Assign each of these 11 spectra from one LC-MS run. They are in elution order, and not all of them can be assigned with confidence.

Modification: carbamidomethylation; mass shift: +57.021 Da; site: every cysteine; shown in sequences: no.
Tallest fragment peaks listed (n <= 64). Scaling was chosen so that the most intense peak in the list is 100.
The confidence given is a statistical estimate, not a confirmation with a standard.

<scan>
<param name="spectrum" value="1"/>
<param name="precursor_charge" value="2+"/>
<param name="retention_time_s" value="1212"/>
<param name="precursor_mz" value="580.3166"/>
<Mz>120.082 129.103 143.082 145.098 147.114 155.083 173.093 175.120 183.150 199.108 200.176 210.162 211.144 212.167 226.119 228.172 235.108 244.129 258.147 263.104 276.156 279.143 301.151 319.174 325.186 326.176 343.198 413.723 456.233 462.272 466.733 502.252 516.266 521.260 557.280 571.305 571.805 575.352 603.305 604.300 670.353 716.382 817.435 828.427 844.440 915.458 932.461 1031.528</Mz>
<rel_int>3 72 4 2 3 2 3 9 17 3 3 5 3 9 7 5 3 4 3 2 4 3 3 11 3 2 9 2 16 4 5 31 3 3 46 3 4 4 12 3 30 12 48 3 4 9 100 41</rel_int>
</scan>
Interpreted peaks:
175.120: y1
319.174: y3
456.233: y4
557.280: y5
279.143: y5^2+
817.435: y7
932.461: y8
466.733: y8^2+
1031.528: y9
516.266: y9^2+
228.172: b2
343.198: b3
210.162: b2-H2O
211.144: b2-NH3
325.186: b3-H2O
326.176: b3-NH3
200.176: a2
571.305: p-H2O^2+
571.805: p-NH3^2+
235.108: internal DF-CO
263.104: internal DF
120.082: F immonium
Candidates, best first:
* KVDFITHGSR | very high, 99%

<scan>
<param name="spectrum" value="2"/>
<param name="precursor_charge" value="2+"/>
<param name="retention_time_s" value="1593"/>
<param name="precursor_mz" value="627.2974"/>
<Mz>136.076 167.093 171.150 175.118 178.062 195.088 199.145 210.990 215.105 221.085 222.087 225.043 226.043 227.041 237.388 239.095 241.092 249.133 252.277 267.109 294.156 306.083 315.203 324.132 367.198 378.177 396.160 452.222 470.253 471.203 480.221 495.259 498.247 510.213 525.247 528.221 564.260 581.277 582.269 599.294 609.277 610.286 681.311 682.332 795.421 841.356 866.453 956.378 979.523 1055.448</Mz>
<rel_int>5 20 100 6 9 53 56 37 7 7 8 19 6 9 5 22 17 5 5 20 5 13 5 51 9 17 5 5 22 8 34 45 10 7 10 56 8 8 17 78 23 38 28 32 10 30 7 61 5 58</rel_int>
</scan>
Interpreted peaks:
367.198: y3
495.259: y5
610.286: y6
681.311: y7
841.356: y8
956.378: y9
1055.448: y10
528.221: y10^2+
199.145: b2
171.150: a2
215.105: internal VD
136.076: Y immonium
Candidates, best first:
* VVVDCAN(deam)GAGYK | very high, 99%

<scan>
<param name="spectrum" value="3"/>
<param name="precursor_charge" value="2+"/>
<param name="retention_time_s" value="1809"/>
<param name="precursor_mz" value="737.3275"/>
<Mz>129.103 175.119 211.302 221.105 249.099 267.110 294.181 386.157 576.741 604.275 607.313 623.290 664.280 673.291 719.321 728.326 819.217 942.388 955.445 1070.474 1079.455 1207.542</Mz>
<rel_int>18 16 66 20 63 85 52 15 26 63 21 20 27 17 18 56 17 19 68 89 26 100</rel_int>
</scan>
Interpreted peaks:
294.181: y2
1070.474: y8
1207.542: y9
604.275: y9^2+
267.110: b2
129.103: y1-H2O
249.099: b2-H2O
386.157: b3-H2O
728.326: p-H2O^2+
Candidates, best first:
* EHHDFFHAHFK with a sodium ion in place of a proton (+21.982 Da) (unlocalised) | low, 40%

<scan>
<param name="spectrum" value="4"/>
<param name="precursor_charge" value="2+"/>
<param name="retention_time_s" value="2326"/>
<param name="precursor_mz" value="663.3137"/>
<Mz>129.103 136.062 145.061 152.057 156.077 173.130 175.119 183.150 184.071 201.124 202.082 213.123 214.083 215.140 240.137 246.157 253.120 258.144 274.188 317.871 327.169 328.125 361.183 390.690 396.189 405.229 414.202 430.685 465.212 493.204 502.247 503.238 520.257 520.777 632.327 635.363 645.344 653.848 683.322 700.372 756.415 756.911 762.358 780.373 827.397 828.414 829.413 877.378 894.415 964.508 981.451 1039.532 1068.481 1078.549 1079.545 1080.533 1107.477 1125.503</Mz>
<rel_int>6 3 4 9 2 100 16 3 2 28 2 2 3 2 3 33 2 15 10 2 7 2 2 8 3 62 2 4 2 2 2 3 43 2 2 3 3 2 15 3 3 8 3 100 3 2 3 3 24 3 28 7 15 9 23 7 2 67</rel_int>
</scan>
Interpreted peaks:
175.119: y1
274.188: y2
405.229: y3
520.257: y4
683.322: y5
780.373: y6
390.690: y6^2+
894.415: y7
981.451: y8
1068.481: y9
1125.503: y10
201.124: b2
258.144: b3
502.247: y4-H2O
240.137: b3-H2O
327.169: b4-H2O
414.202: b5-H2O
173.130: a2
145.061: internal GS
184.071: internal SN-H2O
202.082: internal SN
Candidates, best first:
* SLGSSNPYN(deam)MVR | very high, 99%

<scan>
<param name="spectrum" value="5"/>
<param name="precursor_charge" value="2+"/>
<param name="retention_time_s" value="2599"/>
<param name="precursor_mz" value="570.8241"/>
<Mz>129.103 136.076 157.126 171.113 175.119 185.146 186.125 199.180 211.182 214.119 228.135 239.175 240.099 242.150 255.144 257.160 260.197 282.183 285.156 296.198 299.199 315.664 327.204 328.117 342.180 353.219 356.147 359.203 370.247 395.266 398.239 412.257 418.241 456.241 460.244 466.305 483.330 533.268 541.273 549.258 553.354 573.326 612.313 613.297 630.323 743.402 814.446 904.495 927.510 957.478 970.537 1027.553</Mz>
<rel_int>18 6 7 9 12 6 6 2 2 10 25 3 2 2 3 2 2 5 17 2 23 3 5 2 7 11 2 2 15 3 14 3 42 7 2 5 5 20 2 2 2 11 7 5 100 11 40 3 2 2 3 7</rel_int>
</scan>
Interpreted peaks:
175.119: y1
418.241: y4
533.268: y5
630.323: y6
315.664: y6^2+
743.402: y7
814.446: y8
970.537: y10
1027.553: y11
171.113: b2
228.135: b3
327.204: b4
398.239: b5
257.160: y2-NH3
612.313: y6-H2O
613.297: y6-NH3
370.247: a5
214.119: internal GGV
282.183: internal ALP
285.156: internal GGVA
Candidates, best first:
* LGGVALPN(deam)GSVR | very high, 99%

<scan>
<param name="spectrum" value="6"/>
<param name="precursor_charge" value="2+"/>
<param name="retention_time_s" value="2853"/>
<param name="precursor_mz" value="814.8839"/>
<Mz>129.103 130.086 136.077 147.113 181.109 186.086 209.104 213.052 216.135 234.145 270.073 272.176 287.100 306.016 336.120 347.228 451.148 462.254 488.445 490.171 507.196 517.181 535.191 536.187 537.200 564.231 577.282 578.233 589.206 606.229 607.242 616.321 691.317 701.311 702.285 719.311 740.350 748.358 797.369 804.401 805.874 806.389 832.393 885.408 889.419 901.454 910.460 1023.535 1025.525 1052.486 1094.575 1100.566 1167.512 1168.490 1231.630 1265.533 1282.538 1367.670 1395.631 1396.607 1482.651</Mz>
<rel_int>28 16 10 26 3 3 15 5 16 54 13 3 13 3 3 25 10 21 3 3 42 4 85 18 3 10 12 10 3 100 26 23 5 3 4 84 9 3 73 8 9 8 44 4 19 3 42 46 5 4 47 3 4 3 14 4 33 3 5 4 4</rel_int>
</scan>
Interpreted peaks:
147.113: y1
234.145: y2
347.228: y3
462.254: y4
577.282: y5
740.350: y6
797.369: y7
910.460: y8
1023.535: y9
1094.575: y10
1231.630: y11
616.321: y11^2+
213.052: b2
270.073: b3
535.191: b5
606.229: b6
719.311: b7
832.393: b8
889.419: b9
1052.486: b10
1167.512: b11
1282.538: b12
1395.631: b13
1482.651: b14
129.103: y1-H2O
130.086: y1-NH3
216.135: y2-H2O
748.358: y14-H2O^2+
517.181: b5-H2O
589.206: b6-NH3
701.311: b7-H2O
702.285: b7-NH3
507.196: a5
578.233: a6
691.317: a7
804.401: a8
805.874: p-H2O^2+
181.109: internal HA-CO
186.086: internal GQ
209.104: internal HA
336.120: internal GYD
451.148: internal GYDD
136.077: Y immonium
Candidates, best first:
* DN(-nh3)GQHALIGYDDLSK | moderate, 70%

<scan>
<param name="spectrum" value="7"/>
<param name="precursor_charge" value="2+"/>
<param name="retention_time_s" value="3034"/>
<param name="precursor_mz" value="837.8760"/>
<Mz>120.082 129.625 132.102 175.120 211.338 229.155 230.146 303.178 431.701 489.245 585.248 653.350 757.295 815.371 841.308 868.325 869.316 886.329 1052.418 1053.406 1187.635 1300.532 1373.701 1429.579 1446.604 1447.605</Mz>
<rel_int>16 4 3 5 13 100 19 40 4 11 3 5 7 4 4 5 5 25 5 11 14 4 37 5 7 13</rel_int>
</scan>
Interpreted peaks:
132.102: y1
229.155: y2
585.248: b5
757.295: b7
886.329: b8
1446.604: b13
868.325: b8-H2O
869.316: b8-NH3
1052.418: b10-H2O
1053.406: b10-NH3
1300.532: b12-H2O
1429.579: b13-NH3
120.082: F immonium
Candidates, best first:
* FGHNEGDEPSFTQPL | high, 90%

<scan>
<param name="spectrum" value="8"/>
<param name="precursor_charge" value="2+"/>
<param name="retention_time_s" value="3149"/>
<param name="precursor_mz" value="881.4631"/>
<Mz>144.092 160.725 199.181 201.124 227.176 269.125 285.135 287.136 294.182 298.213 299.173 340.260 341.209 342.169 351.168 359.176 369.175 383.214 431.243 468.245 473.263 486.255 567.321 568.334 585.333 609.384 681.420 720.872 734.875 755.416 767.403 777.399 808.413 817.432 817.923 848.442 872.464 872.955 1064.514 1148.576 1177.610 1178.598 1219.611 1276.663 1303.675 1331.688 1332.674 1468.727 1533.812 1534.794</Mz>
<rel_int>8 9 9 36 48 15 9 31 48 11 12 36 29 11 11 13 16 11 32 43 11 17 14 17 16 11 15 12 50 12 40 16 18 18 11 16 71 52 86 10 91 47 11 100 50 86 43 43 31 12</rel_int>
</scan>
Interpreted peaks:
294.182: y2
431.243: y3
755.416: y7
1064.514: y10
1177.610: y11
1276.663: y12
1533.812: y15
767.403: y15^2+
486.255: b5
585.333: b6
1331.688: b14
1468.727: b15
734.875: b15^2+
808.413: b16^2+
369.175: b4-H2O
468.245: b5-H2O
567.321: b6-H2O
201.124: a2
872.464: p-H2O^2+
872.955: p-NH3^2+
285.135: internal HF
Candidates, best first:
* EVGTVVISEAPGGLHFK and a sodium ion in place of a proton (+21.982 Da), position not fixed by the fragments | high, 90%

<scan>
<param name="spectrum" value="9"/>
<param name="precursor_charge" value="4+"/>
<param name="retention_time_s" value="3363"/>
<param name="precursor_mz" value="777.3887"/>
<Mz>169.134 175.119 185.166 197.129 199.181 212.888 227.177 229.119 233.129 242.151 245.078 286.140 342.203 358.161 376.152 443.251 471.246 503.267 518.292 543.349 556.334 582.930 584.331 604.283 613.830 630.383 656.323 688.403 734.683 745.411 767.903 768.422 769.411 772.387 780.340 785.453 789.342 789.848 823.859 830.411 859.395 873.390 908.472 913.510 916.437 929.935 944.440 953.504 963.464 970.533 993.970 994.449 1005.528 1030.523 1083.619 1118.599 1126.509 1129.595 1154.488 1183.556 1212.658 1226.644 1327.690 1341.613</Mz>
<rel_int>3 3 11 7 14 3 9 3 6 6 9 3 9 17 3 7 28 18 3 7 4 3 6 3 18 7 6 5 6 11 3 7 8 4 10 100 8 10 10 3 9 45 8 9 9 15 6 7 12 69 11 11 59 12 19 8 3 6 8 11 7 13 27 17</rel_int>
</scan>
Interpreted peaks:
543.349: y5
630.383: y6
745.411: y7
908.472: y8
1005.528: y9
503.267: y9^2+
1118.599: y10
197.129: b2
789.342: b15^2+
873.390: b17^2+
929.935: b18^2+
993.970: b19^2+
780.340: b15-H2O^2+
169.134: a2
772.387: p-H2O^4+
376.152: internal PYD
789.848: b15^2+ isotope
Candidates, best first:
* VPADCSVEFHPHGGSPAIQLPYDSPLVSK as its M+2 isotope | high, 90%

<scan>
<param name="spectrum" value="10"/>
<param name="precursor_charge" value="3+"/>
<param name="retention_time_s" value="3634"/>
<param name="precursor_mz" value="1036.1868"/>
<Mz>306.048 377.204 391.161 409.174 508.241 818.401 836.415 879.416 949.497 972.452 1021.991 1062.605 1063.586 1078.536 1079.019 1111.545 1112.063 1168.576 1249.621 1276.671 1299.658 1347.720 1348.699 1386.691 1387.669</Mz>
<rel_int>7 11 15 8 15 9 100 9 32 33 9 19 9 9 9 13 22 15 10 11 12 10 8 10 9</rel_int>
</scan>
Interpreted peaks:
377.204: y3
836.415: y8
949.497: y9
1276.671: y12
1347.720: y13
1111.545: y23^2+
1249.621: y25^2+
1348.699: y27^2+
409.174: b4
508.241: b5
879.416: b18^2+
972.452: b20^2+
1021.991: b21^2+
1078.536: b22^2+
818.401: y8-H2O
391.161: b4-H2O
Candidates, best first:
* SSSFVVYIGTHGDAGAHAADVILPGAAYTEK as its M+2 isotope | high, 90%

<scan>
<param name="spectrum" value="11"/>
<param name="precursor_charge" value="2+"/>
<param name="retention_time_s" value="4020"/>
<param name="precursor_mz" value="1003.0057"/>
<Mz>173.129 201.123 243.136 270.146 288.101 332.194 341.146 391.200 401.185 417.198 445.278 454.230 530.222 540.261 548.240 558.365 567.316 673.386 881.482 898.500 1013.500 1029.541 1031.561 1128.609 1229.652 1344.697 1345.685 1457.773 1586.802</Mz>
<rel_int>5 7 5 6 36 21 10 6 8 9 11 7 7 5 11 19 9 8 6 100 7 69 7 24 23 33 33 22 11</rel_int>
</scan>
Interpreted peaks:
332.194: y3
445.278: y4
558.365: y5
673.386: y6
898.500: y8
1029.541: y9
1128.609: y10
1229.652: y11
1344.697: y12
1457.773: y13
1586.802: y14
548.240: b5
201.123: y2-NH3
881.482: y8-NH3
288.101: b3-H2O
401.185: b4-H2O
530.222: b5-H2O
243.136: internal IE
341.146: internal PQD
417.198: internal SSIE
454.230: internal PQDL
567.316: internal PQDLI
Candidates, best first:
* MSSIEIDTVMPQDLINAK | very high, 99%

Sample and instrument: The sample was obtained from Brucella abortus. Experimental condition: strain: 104-M; material: cells. Proteins were cut into peptides with trypsin. The peptides were measured on Q Exactive.